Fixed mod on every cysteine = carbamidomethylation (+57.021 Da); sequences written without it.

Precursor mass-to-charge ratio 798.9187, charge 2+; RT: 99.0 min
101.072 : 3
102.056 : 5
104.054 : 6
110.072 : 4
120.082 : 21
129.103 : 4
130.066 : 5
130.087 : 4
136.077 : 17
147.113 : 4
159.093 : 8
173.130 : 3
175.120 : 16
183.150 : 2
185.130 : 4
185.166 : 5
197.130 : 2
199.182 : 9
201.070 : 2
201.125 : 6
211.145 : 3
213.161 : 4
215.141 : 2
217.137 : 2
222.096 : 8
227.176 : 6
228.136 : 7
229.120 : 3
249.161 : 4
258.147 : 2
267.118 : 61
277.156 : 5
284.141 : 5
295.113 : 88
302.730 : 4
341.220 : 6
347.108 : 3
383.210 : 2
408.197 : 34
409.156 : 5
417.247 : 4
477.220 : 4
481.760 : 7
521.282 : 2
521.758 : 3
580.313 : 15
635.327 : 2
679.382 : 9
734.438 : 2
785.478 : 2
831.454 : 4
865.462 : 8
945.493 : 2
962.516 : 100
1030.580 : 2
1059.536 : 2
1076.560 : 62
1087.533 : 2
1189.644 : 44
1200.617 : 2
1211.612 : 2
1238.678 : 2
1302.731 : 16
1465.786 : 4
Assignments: 175.120 (y1); 417.247 (y3); 580.313 (y4); 679.382 (y5); 865.462 (y6); 962.516 (y7); 481.760 (y7++); 1076.560 (y8); 1189.644 (y9); 1302.731 (y10); 1465.786 (y11); 295.113 (b2); 408.197 (b3); 521.282 (b4); 635.327 (b5); 945.493 (y7-NH3); 1059.536 (y8-NH3); 267.118 (a2); 199.182 (int(II-CO)); 227.176 (int(II)); 228.136 (int(IN)); 249.161 (int(YI-CO)); 277.156 (int(YI)); 284.141 (int(PW)); 341.220 (int(IIN)); 383.210 (int(PWV)); 102.056 (Imm-E); 104.054 (Imm-M); 136.077 (Imm-Y); 159.093 (Imm-W)
Match: MYIINPWVYLER, firm, 99%
Modifications: none
Elemental formula: C77H113N17O18S
Calculated mass: 1595.8170 Da
Intensity explained: 81%
Bonds covered: 10 of 11
From protein: Protein LEG1 homolog (LEG1, Q6P5S2)
Residues: 49-60
Protein's organism: Homo sapiens
Observed mass: 1595.823 Da
Residues the ladder does not order: L10-E11

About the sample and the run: Organism: Homo sapiens. Sample conditions: material: saliva; clinical group: healthy; fraction: 3. Fragmentation by HCD.